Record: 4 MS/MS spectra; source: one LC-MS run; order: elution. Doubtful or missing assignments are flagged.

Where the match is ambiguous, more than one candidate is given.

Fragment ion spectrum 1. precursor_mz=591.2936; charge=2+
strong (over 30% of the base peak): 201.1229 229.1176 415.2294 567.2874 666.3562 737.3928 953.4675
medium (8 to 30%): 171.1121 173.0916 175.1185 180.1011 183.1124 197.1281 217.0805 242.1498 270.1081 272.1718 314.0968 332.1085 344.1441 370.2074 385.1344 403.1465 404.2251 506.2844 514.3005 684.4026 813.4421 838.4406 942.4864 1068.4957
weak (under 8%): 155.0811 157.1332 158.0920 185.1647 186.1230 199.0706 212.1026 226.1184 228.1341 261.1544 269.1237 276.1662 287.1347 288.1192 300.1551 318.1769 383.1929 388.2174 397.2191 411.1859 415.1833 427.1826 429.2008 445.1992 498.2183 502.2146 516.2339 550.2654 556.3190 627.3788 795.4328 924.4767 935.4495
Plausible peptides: unknown

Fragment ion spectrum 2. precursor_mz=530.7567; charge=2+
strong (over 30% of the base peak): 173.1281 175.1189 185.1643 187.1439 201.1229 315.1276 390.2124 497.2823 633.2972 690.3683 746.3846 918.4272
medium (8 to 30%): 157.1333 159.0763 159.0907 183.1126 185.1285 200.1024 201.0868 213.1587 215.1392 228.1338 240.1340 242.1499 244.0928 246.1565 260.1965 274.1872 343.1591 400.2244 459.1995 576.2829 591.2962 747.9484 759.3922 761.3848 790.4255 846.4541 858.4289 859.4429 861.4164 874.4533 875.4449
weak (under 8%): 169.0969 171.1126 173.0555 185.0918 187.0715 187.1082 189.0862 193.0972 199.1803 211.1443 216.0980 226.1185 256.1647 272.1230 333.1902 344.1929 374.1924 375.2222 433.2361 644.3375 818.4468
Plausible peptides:
#1 AAGDIGGEGWK (confidence 98%)
Formula: C46H69N13O16
Fragment assignments:
633.30  y6
918.43  y9
746.38  y7
315.13  b4
390.21  y3
244.09  int AGD
861.42  y8
159.09  imm. W
343.16  int GDIG
576.28  y5
200.10  b3
228.13  int IGG
333.19  y2

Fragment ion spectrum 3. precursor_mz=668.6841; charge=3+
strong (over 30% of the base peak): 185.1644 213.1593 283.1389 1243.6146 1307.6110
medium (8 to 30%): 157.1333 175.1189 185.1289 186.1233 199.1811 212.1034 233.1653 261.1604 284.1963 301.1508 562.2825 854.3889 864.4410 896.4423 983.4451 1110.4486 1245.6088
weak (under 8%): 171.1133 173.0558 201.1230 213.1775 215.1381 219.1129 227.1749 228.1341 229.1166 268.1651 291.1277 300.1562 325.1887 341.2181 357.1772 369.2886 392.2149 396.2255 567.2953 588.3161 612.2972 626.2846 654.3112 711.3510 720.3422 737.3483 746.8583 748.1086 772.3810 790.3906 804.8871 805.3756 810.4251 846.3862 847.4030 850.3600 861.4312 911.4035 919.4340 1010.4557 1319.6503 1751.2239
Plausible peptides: no reliable match

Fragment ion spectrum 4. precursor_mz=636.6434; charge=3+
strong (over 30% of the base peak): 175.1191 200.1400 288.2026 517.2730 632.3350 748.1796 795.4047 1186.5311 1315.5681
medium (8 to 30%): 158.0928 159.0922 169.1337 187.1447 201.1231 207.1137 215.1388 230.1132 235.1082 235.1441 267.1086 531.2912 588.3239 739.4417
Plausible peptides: no confident match

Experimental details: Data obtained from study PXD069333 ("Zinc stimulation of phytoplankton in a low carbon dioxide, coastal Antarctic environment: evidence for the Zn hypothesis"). Experimental condition: organism: marine phytoplankton community (marine metagenome); material: seawater particulate biomass on GFF filter; setting: coastal Antarctic surface ocean, shipboard incubation; treatment: unamended control. Peptides were generated by digestion with trypsin. What were the spectra measured on? Orbitrap Fusion.